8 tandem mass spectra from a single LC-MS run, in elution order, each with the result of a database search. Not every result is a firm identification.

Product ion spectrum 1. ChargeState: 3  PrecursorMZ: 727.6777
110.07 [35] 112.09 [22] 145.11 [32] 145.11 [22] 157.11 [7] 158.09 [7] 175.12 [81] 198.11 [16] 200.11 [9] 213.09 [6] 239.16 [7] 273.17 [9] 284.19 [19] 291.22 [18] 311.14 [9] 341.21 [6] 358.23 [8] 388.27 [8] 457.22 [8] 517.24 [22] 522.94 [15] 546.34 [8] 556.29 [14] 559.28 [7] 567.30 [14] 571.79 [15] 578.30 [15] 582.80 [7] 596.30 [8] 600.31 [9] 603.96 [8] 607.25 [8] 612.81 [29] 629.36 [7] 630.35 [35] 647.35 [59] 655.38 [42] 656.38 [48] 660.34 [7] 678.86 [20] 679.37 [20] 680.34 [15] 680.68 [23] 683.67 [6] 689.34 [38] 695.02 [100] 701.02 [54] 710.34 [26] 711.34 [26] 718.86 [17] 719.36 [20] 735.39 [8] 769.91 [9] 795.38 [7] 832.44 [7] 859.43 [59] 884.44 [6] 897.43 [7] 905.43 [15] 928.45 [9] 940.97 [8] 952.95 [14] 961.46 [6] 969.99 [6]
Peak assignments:
175.12  y1
647.35  y6
859.43  y8
273.17  b1
517.24  b3
578.30  b8^2
710.34  b10^2
157.11  y1-H2O
158.09  y1-NH3
928.45  y9-H3PO4
884.44  b6-H2O
612.81  b9-H3PO4^2
718.86  b11-H3PO4^2
905.43  b15-H3PO4^2
695.02  precursor-H3PO4^3
112.09  immonium R-NH3
145.11  cleaved tag
719.36  b11-H3PO4^2 isotope
Hits:
#1 (itraq4)-QEDRQTPRS(ph)PDSTANVR (prob. 0.90)
#2 (itraq4)-QEDRQT(ph)PRSPDSTANVR (prob. 0.05)
Localization is not certain.
PTMs: an iTRAQ 4-plex tag on the N-terminus and phosphorylation on S9 | Chemical formula: C81[13C]3H142N30[15N]O35P | Calculated mass: 2180.0093 Da | Organism: Mus musculus

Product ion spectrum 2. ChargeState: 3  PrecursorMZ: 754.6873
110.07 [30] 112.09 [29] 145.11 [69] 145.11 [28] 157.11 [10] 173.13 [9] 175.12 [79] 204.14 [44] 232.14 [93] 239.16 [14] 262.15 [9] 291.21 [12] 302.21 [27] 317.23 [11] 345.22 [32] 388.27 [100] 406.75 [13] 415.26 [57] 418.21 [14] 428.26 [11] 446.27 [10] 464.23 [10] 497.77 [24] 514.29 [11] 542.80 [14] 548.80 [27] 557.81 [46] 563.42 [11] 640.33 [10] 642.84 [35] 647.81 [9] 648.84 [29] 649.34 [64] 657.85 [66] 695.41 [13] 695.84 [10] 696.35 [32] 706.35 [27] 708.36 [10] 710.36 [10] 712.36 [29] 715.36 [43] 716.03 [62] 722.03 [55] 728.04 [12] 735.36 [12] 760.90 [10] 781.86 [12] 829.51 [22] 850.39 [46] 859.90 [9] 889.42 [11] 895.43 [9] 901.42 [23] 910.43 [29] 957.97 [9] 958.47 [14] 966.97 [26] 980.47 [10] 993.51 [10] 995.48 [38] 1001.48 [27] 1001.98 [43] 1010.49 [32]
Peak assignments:
175.12  y1
302.21  y3^2
829.51  y5
415.26  y5^2
232.14  b1
345.22  b2
446.27  b3
735.36  b6
850.39  b7
157.11  y1-H2O
406.75  y5-NH3^2
514.29  y7-H3PO4^2
557.81  y8-H3PO4^2
657.85  y10-H3PO4^2
715.36  y11-H3PO4^2
859.90  y14-H3PO4^2
910.43  y15-H3PO4^2
966.97  y16-H3PO4^2
428.26  b3-H2O
995.48  b16-H3PO4^2
204.14  a1
317.23  a2
722.03  precursor-H3PO4^3
112.09  immonium R-NH3
145.11  cleaved tag
Hits:
#1 (itraq4)-SLTSSDDAESS(ph)EPERK(itraq4)R (prob. 0.75)
#2 (itraq4)-SLTSSDDAES(ph)SEPERK(itraq4)R (prob. 0.20)
Localization is not certain.
Organism: Mus musculus

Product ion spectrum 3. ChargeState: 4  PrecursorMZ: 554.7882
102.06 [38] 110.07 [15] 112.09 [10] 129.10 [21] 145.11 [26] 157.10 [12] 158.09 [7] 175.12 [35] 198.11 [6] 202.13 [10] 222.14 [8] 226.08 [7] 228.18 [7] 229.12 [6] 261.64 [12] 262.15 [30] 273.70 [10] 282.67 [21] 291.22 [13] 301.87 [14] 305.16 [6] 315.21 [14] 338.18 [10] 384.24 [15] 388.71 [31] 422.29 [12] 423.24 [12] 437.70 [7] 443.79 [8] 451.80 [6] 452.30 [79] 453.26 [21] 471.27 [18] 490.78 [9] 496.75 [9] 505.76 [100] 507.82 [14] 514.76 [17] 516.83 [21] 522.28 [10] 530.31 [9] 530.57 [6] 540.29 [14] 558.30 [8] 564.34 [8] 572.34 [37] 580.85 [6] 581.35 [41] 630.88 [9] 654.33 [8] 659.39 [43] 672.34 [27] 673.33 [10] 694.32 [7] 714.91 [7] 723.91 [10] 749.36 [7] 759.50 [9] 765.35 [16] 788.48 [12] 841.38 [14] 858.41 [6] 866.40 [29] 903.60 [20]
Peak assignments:
175.12  y1
903.60  y5
452.30  y5^2
301.87  y5^3
516.83  y6^2
581.35  y7^2
630.88  y8^2
659.39  y9^2
723.91  y10^2
672.34  y15^3
202.13  b1
315.21  b2
158.09  y1-NH3
443.79  y5-NH3^2
507.82  y6-H2O^2
572.34  y7-H2O^2
714.91  y10-H2O^2
384.24  b3-H3PO4
471.27  b4-H3PO4
558.30  b5-H3PO4
858.41  b8-H3PO4
129.10  GV-CO internal
157.10  GV internal
229.12  VE internal
102.06  immonium E
112.09  immonium R-NH3
145.11  cleaved tag
Hits:
#1 (itraq4)-GIS(ph)SSNEGVEEPSK(itraq4)K(itraq4)R (prob. 0.80)
#2 (itraq4)-GISS(ph)SNEGVEEPSK(itraq4)K(itraq4)R (prob. 0.10)
#3 (itraq4)-GISSS(ph)NEGVEEPSK(itraq4)K(itraq4)R (prob. 0.05)
Localization is not certain.
Organism: Mus musculus

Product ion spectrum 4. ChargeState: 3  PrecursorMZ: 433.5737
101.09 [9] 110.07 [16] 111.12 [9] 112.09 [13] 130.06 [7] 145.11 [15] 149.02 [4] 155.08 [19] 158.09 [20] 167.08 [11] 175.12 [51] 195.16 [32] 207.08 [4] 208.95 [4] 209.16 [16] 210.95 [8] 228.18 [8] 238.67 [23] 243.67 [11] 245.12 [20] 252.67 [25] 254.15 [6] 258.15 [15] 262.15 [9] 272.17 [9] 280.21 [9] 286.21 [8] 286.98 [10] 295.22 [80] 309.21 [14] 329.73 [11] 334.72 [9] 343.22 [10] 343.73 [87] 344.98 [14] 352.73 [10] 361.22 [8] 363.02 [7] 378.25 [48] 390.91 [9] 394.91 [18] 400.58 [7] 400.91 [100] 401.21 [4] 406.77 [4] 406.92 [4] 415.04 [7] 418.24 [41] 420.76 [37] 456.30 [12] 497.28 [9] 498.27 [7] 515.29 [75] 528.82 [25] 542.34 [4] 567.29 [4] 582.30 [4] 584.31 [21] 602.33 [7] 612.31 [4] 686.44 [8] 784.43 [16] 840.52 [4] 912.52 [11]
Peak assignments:
175.12  y1
262.15  y2
361.22  y3
418.24  y4
515.29  y5
258.15  y5^2
209.16  b1^2
252.67  b2^2
309.21  b3^2
158.09  y1-NH3
245.12  y2-NH3
401.21  y4-NH3
497.28  y5-H2O
498.27  y5-NH3
584.31  y6-H3PO4
243.67  b2-H2O^2
686.44  b4-H3PO4
343.73  b4-H3PO4^2
840.52  b6-H3PO4
420.76  b6-H3PO4^2
400.91  precursor-H3PO4^3
155.08  PG internal
254.15  PGV internal
112.09  immonium R-NH3
145.11  cleaved tag
Hits:
#1 (itraq4)-K(itraq4)SLS(ph)PGVSR (prob. 0.98)
PTMs: an iTRAQ 4-plex tag on the N-terminus, an iTRAQ 4-plex tag on K1 and phosphorylation on S4 | Chemical formula: C47[13C]6H96N15[15N]2O18P | Calculated mass: 1297.6999 Da | Organism: Mus musculus

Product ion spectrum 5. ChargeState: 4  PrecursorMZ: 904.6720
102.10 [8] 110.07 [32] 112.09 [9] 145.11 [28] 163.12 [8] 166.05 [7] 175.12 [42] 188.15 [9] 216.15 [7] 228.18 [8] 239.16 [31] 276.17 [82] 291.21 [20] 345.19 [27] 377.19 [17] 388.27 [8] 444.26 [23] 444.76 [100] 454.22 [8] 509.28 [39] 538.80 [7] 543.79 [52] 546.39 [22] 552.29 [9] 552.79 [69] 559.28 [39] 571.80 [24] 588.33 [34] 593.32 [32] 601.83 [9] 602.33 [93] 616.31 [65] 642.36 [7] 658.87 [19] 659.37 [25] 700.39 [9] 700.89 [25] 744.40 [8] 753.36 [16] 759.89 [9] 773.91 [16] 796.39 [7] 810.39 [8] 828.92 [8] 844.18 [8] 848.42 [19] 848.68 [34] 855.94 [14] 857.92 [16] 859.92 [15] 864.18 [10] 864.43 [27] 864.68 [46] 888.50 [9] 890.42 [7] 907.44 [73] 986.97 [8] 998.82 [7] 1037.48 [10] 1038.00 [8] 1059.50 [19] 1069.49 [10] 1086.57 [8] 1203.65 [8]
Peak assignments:
175.12  y1
276.17  y2
559.28  y5
616.31  y6
753.36  y7
377.19  y7^2
810.39  y8
907.44  y9
454.22  y9^2
216.15  b1
345.19  b2
444.26  b3
888.50  b6
444.76  b6^2
509.28  b7^2
552.79  b8^2
1203.65  b9
602.33  b9^2
658.87  b10^2
773.91  b12^2
1086.57  b8-H2O
543.79  b8-H2O^2
593.32  b9-H2O^2
700.39  b11-H2O^2
188.15  a1
110.07  immonium H
112.09  immonium R-NH3
145.11  cleaved tag
659.37  b10^2 isotope
Hits:
#1 (itraq4)-AEVGK(itraq4)DESVITEEM(ox)NGK(itraq4)EM(ox)S(ph)PGHGPGETR (prob. 0.95)
PTMs: an iTRAQ 4-plex tag on the N-terminus, an iTRAQ 4-plex tag on K5, oxidation on M14, an iTRAQ 4-plex tag on K17, oxidation on M19 and phosphorylation on S20 | Chemical formula: C137[13C]9H240N40[15N]3O57PS2 | Calculated mass: 3614.6595 Da | Organism: Mus musculus

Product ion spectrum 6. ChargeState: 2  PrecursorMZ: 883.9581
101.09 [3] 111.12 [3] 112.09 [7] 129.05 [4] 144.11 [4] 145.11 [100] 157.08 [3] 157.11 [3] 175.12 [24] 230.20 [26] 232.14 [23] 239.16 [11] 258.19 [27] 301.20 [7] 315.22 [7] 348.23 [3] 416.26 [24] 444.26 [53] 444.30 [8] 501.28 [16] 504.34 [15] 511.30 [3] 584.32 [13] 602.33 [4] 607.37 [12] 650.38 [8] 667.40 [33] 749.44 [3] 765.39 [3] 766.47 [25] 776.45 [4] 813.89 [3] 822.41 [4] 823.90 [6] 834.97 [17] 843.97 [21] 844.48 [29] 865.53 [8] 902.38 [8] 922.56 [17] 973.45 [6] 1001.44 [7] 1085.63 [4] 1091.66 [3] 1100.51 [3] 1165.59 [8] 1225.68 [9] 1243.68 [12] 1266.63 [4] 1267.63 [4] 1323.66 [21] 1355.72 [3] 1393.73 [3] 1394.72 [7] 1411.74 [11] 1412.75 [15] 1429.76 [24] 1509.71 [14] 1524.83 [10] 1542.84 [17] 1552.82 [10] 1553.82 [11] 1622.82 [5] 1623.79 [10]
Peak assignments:
175.12  y1
232.14  y2
504.34  y3
667.40  y4
766.47  y5
865.53  y6
922.56  y7
1085.63  y8
1266.63  y9
1323.66  y10
1509.71  y12
258.19  b1
315.22  b2
444.26  b3
501.28  b4
902.38  b7
1001.44  b8
1100.51  b9
157.11  y1-H2O
650.38  y4-NH3
749.44  y5-NH3
1225.68  y10-H3PO4
1411.74  y12-H3PO4
584.32  b5-H3PO4
1165.59  b10-H3PO4
230.20  a1
416.26  a3
973.45  a8
834.97  precursor-H3PO4^2
112.09  immonium R-NH3
145.11  cleaved tag
1267.63  y9 isotope
1412.75  y12-H3PO4 isotope
Hits:
#1 (itraq4)-IGEGT(ph)YGVVYK(itraq4)GR (prob. 0.50)
#2 (itraq4)-IGEGTY(ph)GVVYK(itraq4)GR (prob. 0.45)
Localization is not certain.
Organism: Mus musculus

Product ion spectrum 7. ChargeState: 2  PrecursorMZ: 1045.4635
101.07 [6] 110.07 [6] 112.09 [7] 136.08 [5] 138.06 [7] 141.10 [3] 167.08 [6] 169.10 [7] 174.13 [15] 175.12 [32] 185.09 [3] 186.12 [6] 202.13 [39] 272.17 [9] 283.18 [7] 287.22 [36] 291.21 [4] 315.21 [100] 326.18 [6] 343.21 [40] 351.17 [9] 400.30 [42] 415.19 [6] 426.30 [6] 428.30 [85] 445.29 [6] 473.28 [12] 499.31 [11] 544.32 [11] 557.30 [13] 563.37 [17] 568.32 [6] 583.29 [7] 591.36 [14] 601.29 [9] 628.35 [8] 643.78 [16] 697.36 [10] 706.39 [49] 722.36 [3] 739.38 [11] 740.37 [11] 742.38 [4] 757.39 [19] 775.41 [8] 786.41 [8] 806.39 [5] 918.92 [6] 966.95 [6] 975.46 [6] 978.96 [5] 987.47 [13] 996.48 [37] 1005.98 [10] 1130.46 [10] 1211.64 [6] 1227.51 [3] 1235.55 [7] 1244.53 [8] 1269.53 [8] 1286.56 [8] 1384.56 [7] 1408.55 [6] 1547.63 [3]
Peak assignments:
175.12  y1
343.21  y3
499.31  y4
628.35  y5
757.39  y6
202.13  b1
315.21  b2
428.30  b3
591.36  b4
706.39  b5
326.18  y3-NH3
739.38  y6-H2O
740.37  y6-NH3
1286.56  y11-H3PO4
643.78  y11-H3PO4^2
775.41  b6-H3PO4
1235.55  b10-H3PO4
174.13  a1
287.22  a2
400.30  a3
563.37  a4
996.48  precursor-H3PO4^2
141.10  PA-CO internal
169.10  PA internal
415.19  EER internal
112.09  immonium R-NH3
136.08  immonium Y
Hits:
#1 (itraq4)-GLLYDS(ph)SEEDEERPAR (prob. 0.60)
#2 (itraq4)-GLLYDSS(ph)EEDEERPAR (prob. 0.40)
Localization is not certain.
Organism: Mus musculus

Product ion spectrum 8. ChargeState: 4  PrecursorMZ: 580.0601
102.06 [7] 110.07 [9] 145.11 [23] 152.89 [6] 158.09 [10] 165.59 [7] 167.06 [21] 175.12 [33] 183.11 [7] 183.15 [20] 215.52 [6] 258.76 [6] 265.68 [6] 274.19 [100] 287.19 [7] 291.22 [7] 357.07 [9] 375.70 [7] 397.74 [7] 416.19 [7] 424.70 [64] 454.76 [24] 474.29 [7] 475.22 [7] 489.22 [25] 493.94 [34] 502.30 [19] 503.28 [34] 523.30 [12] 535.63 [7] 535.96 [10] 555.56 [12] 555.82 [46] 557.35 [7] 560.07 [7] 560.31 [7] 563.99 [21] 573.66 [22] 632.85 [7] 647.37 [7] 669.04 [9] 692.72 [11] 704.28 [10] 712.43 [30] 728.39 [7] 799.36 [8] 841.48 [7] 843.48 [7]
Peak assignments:
175.12  y1
274.19  y2
502.30  y4
712.43  y6
841.48  y7
557.35  y8^2
287.19  b2
454.76  b6^2
158.09  y1-NH3
503.28  b4-H2O
555.56  precursor-H3PO4^4
102.06  immonium E
145.11  cleaved tag
Hits:
#1 (itraq4)-AAFSK(itraq4)DES(ph)K(itraq4)EPIVEVR (prob. 0.90)
#2 (itraq4)-AAFS(ph)K(itraq4)DESK(itraq4)EPIVEVR (prob. 0.10)
Localization is not certain.
PTMs: an iTRAQ 4-plex tag on the N-terminus, an iTRAQ 4-plex tag on K5, phosphorylation on S8 and an iTRAQ 4-plex tag on K9 | Chemical formula: C91[13C]9H166N24[15N]3O33P | Calculated mass: 2316.2092 Da | Organism: Mus musculus

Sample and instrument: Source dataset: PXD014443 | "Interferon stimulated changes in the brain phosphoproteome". The origin of the sample is Mus musculus. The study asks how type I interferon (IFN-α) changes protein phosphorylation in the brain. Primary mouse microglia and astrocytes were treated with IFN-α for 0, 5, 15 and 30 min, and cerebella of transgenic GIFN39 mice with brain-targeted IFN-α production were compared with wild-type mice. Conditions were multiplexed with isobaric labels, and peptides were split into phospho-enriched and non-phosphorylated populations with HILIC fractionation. The enzyme used for digestion was trypsin. Data were collected on Q Exactive.